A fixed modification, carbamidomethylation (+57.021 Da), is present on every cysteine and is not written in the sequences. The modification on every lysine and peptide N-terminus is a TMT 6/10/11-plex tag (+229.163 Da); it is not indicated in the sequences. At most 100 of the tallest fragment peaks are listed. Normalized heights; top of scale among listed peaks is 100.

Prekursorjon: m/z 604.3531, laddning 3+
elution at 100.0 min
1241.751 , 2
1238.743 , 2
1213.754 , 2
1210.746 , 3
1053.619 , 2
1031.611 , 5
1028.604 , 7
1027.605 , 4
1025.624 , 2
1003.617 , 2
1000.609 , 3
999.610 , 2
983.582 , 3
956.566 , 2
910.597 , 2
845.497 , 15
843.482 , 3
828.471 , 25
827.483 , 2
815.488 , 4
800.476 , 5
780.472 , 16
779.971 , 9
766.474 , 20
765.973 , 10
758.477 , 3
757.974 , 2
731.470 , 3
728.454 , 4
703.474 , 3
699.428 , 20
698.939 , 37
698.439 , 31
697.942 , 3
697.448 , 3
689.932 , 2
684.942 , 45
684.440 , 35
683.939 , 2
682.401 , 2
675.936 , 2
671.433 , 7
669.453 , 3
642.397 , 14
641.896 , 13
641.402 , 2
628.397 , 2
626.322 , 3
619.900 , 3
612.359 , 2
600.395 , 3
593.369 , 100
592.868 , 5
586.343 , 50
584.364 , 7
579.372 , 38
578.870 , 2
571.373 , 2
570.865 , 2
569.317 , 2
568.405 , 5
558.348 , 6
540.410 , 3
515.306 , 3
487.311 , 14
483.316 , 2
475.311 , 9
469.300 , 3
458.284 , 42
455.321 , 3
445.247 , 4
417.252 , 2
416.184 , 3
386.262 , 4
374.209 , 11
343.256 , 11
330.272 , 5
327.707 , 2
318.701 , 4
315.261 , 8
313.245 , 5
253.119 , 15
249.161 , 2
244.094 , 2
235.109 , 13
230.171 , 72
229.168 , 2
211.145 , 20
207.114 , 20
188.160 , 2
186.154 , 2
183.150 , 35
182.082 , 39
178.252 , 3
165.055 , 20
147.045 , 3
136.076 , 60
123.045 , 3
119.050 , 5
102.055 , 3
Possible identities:
1. IDQLEKPIYAY (very high)
Mods: only the fixed ones
Formula: C80[13C]8H137N15[15N]2O23
Mass error: +5.1 ppm
Bond coverage: 10 of 10
Source protein: Putative cell wall binding repeat 2-containing protein (Dhaf_4483, B8FWI6)
Specificity: one end was not made by the enzyme
Matched peaks: 102.055 = immonium E | 136.076 = immonium Y | 182.082 = y1 | 183.150 = internal-PI-CO | 211.145 = internal-PI | 230.171 = tag ion | 235.109 = y2-H2O | 244.094 = internal-DQ | 253.119 = y2 | 315.261 = a1 | 343.256 = b1 | 374.209 = internal-PIY | 416.184 = y3 | 445.247 = internal-PIYA | 455.321 = internal-KP | 458.284 = b2 | 469.300 = internal-EK-H2O | 487.311 = internal-EK | 558.348 = a3 | 568.405 = internal-KPI | 569.317 = b3-NH3 | 584.364 = b6-H2O++ | 586.343 = b3 | 593.369 = b6++ | 600.395 = internal-LEK | 626.322 = y5 | 641.896 = b7++ | 642.397 = b7++ 13C | 671.433 = a4 | 682.401 = b4-NH3 | 697.448 = internal-LEKP | 698.439 = b8++ | 698.939 = b8++ 13C | 699.428 = b4 | 728.454 = internal-QLEK | 731.470 = internal-KPIY | 779.971 = b9++ | 780.472 = b9++ 13C | 800.476 = a5 | 815.488 = b10++ | 828.471 = b5 | 983.582 = y6

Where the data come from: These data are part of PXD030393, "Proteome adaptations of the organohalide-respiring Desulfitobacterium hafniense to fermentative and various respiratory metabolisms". Species: Desulfitobacterium hafniense DCB-2. Sample conditions: strain: DCB-2; material: cells; extract: OFF-Gel peptide fraction; fraction: 01. The digest was prepared with trypsin. Setup: Orbitrap Fusion Lumos, HCD.